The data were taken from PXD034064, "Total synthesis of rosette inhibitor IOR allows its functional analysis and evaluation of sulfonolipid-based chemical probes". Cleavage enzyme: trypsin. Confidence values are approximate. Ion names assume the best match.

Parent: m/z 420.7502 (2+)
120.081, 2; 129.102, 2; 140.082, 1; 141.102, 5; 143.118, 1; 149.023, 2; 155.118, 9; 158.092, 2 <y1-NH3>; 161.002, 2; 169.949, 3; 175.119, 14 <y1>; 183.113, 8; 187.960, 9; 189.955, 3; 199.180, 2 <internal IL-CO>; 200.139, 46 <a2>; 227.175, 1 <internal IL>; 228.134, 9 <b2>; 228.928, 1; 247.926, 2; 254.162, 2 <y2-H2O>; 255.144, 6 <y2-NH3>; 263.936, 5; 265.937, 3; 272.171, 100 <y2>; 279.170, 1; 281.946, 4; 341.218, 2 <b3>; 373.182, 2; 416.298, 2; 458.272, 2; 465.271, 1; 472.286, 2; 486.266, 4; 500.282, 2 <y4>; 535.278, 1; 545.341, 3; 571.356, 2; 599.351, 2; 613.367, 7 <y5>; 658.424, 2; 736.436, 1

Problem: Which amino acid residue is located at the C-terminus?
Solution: Arginine, written R.

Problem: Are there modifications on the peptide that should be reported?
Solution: No, nothing to report.

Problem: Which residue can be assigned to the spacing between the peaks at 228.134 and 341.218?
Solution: It works out to 113.084, which fits leucine or isoleucine (L/I) (residue mass 113.084).

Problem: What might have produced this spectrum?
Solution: NILLDPR (prob. 0.95)

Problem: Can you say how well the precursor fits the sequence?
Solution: The m/z should be 420.7505 in theory, so the error is -0.8 ppm.

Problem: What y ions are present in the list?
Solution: y1, y2, y4 and y5.

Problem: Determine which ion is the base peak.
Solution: Ion y2 is the peak at m/z 272.171: the last 2 residues (PR), charge 1+.

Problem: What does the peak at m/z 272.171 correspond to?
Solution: The peak at m/z 272.171 is assigned to y2, which represents the last 2 residues (PR), charge 1+.